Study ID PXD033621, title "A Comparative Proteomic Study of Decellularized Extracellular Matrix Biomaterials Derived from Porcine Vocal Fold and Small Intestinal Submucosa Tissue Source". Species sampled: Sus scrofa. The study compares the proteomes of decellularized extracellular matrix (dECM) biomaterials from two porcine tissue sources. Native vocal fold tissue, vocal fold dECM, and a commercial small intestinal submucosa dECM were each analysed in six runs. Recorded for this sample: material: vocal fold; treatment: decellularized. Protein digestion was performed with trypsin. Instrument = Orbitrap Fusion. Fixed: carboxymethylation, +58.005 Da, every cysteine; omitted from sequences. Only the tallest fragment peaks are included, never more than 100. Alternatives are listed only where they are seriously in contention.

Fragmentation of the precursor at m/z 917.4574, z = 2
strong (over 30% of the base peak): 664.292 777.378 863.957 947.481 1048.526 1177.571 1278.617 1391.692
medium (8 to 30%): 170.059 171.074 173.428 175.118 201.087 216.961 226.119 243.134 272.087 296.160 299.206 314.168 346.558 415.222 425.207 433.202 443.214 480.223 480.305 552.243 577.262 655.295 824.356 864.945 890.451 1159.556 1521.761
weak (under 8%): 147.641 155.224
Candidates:
* EALELTETGLLSGSEER - 99%
Explained intensity: 72%
Explained peaks:
175.118	y(1)
201.087	b(2)
243.134	int. LE
296.160	b(3)-18
314.168	b(3)
415.222	a(4)
425.207	b(4)-18
433.202	y(3)
443.214	b(4)
577.262	y(5)
664.292	y(6)
777.378	y(7)
890.451	y(8)
947.481	y(9)
1048.526	y(10)
1159.556	y(11)-18
1177.571	y(11)
1278.617	y(12)
1391.692	y(13)